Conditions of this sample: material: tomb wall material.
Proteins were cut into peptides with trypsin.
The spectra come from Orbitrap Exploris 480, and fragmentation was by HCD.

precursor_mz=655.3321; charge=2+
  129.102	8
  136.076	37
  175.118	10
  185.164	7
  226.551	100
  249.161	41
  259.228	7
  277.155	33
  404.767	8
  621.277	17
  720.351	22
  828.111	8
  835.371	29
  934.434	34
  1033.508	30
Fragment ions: y1 +R = 175.118, y5 = 621.277, y6 +V = 720.351, y7 +D = 835.371, y8 +V = 934.434, y9 +V = 1033.508, b2 +IY = 277.155, a2 = 249.161, imm Y = 136.076
First choice: IYVVDVGTQC(cam)R (very strong, 99%)
Modified residues: carbamidomethylation on C10
Mass error: +0.0 ppm
Explained intensity: 65%
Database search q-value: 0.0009
Stretches of unproven order: I1-Y2, G7-C10